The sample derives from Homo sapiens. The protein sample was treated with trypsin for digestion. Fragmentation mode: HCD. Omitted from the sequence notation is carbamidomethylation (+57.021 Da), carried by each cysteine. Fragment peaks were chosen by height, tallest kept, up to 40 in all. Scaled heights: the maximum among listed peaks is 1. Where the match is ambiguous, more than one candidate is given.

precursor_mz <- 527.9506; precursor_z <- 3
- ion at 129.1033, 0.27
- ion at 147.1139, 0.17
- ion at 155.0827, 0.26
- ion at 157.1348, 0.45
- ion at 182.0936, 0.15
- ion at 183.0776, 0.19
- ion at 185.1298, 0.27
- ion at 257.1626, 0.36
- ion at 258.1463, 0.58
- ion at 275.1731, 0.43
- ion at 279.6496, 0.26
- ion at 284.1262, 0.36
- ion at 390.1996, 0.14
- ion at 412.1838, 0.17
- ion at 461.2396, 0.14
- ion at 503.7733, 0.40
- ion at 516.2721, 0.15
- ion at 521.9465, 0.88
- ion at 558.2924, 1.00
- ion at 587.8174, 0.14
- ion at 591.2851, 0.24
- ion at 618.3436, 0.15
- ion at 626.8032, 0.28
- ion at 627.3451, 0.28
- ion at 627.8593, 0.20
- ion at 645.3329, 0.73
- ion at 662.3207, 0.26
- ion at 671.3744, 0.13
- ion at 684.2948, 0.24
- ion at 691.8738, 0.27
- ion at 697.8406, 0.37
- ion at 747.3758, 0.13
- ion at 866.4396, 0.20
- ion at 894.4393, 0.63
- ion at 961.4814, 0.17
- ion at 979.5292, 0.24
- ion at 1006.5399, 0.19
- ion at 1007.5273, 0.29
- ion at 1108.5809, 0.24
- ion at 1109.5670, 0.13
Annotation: y1 +K = 147.1139; y2 +Q = 275.1731; y3 +N(+0.98) = 390.1996; y4 +A = 461.2396; y5 +P = 558.2924; y5²⁺ = 279.6496; y6 +L = 671.3744; y11²⁺ = 627.3451; y12²⁺ +E = 691.8738; y1-H2O = 129.1033; y2-H2O = 257.1626; y2-NH3 = 258.1463; y11-H2O²⁺ = 618.3436; b2-H2O = 182.0936; b2-NH3 = 183.0776; b6-NH3 = 684.2948; b8-NH3 = 894.4393; b9-H2O = 1006.5399; b9-NH3 = 1007.5273; b9-H2O²⁺ = 503.7733; b11-H2O²⁺ = 587.8174; b12-H2O²⁺ = 645.3329; parent-H2O³⁺ = 521.9465; PAN(+0.98) internal = 284.1262; PAN(+0.98)Q internal = 412.1838
Peptide call: QAESERPILPAN(+0.98)QK
Match confidence: 0.99
Modifications: deamidation on N12
Elemental formula: C67H112N20O24
Theoretical neutral mass: 1580.8158 Da
Intensity explained: 71%
Bond coverage: 8 of 13
Protein: Microprocessor complex subunit DGCR8 (DGCR8, Q8WYQ5)
Residues: 475-488
Residues whose order the peaks leave open: Q1-A2, S4-I8